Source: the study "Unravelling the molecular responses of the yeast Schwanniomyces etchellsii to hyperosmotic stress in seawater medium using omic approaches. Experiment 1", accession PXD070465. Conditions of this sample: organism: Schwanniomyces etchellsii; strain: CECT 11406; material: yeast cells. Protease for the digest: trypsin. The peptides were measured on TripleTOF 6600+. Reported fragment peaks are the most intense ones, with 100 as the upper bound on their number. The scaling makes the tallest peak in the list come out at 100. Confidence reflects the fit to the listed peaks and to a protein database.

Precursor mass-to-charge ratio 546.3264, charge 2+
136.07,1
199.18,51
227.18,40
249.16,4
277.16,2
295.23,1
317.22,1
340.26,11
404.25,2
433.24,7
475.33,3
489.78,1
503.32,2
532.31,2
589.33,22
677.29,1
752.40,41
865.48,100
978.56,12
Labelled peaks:
y3 +VAK 317.22
y4 +S 404.25
y5 +Q 532.31
y6 +G 589.33
y7 +Y 752.40
y8 +L 865.48
y8^2 433.24
y9 +I 978.56
y9^2 489.78
b2 +II 227.18
b3 +L 340.26
b4 +Y 503.32
a2 199.18
a4 475.33
int LY 277.16
imm. Y 136.07
Candidates: {"IILYGQSVAK": "99%"}
Modifications: none
Formula: C51H86N12O14
Monoisotopic mass: 1090.6386 Da
Precursor mass error: -0.4 ppm
Explained intensity: 98%
Backbone bonds with an ion: 7 of 9
Precursor neutral mass: 1090.638 Da